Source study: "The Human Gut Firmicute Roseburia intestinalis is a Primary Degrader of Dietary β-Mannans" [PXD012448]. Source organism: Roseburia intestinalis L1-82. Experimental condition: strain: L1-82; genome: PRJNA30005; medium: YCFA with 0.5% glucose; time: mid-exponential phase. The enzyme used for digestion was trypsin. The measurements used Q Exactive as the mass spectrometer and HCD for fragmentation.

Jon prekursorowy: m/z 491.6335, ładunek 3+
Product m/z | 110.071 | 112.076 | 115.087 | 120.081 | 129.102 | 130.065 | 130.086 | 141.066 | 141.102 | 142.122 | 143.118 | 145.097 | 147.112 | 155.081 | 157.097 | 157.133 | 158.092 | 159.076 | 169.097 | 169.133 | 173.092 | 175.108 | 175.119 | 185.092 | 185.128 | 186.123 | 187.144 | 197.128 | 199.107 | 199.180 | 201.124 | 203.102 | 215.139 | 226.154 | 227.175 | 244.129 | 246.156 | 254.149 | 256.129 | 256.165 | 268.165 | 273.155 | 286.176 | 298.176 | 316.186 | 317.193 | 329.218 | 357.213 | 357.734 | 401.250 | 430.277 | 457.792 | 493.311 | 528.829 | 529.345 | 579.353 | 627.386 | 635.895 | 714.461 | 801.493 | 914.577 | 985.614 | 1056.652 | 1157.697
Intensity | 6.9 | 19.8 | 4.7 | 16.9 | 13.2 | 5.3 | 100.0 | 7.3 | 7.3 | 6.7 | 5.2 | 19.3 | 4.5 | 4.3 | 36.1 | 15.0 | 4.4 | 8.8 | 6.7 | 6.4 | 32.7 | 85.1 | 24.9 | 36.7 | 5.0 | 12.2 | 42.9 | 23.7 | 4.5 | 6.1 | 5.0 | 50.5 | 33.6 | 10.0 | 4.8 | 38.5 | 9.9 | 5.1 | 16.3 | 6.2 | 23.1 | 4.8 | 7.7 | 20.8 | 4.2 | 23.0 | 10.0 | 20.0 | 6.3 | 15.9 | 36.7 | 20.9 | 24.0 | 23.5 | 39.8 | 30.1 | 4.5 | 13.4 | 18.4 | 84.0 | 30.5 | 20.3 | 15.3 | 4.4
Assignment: TTLTAAISK[Carbamidomethyl]VLAAR (high)
Error: +4.4 ppm | Explained intensity: 74% | Cleavages seen: 12 of 13 | Organism: Roseburia intestinalis | Neutral mass: 1471.879 Da | Stretches of unproven order: none
Peak annotations: int(TA-CO) at 145.10 | int(TA-H2O) at 155.08 | int(AI-CO) at 157.13 | y1-NH3 at 158.09 | int(TA) at 173.09 | a2 at 175.11 | y1 at 175.12 | b2-H2O at 185.09 | int(AI) at 185.13 | int(TL-CO) at 187.14 | int(TL-H2O) at 197.13 | int(IS) at 201.12 | b2 at 203.10 | int(TL) at 215.14 | int(TAA) at 244.13 | y2 at 246.16 | int(AAI) at 256.17 | int(LTA-H2O) at 268.17 | int(SK[Carbamidomethyl]) at 273.16 | int(LTA) at 286.18 | b3-H2O at 298.18 | b3 at 316.19 | y3 at 317.19 | int(LTAA) at 357.21 | y6 2+ at 357.73 | y7 2+ at 401.25 | y4 at 430.28 | y8 2+ at 457.79 | y9 2+ at 493.31 | y10 2+ at 528.83 | y5 at 529.35 | y11 2+ at 579.35 | y12-NH3 2+ at 627.39 | y12 2+ at 635.90 | y6 at 714.46 | y7 at 801.49 | y8 at 914.58 | y9 at 985.61 | y10 at 1056.65 | y11 at 1157.70